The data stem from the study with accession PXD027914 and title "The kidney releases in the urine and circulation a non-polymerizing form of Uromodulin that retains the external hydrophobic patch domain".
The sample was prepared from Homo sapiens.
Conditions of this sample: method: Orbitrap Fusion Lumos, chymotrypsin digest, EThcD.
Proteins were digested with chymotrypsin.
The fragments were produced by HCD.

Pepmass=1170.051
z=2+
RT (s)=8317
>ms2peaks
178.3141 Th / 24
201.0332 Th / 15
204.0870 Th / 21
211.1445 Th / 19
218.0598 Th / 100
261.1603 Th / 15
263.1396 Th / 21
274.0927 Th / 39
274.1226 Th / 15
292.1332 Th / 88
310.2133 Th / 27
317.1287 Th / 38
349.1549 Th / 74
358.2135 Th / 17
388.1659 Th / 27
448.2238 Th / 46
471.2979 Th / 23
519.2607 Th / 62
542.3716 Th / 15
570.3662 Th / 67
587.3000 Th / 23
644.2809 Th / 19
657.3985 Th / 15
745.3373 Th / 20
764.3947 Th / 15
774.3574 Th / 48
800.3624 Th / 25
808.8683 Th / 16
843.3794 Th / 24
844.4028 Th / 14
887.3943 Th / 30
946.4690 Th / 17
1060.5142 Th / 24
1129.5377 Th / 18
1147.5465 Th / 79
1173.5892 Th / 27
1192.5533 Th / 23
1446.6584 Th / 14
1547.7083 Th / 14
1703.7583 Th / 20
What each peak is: 292.1332 y2 +C(+57.02)L; 349.1549 y3 +G; 448.2238 y4 +V; 519.2607 y5 +A; 1192.5533 y12; 261.1603 b2 +LF; 358.2135 b3 +P; 471.2979 b4 +L; 570.3662 b5 +V; 657.3985 b6 +S; 946.4690 b8 +C(+57.02)E; 1060.5142 b9 +N; 1147.5465 b10 +S; 1446.6584 b13 +PSD; 1547.7083 b14 +T; 274.1226 y2-H2O; 1129.5377 b10-H2O; 1703.7583 b16-H2O; 542.3716 a5; 211.1445 PL internal; 218.0598 GC(+57.02) internal; 310.2133 PLV internal; 317.1287 VGC(+57.02) internal; 388.1659 AVGC(+57.02) internal
Best candidate: LFPLVSC(+57.02)ENSPSDTSSVAVGC(+57.02)L, 0.99
Modifications: carbamidomethylation on C7 and carbamidomethylation on C21
Molecular formula: C99H159N25O36S2
Explained intensity: 69%
Bonds covered: 14 of 21
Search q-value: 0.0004
Protein match: Immunoglobulin heavy constant mu (IGHM, P01871)
Position in protein: 8-29
Precursor neutral mass: 2338.087 Da
Residues the ladder does not order: L1-F2, C7-E8, P11-D13, S15-V17, C21-L22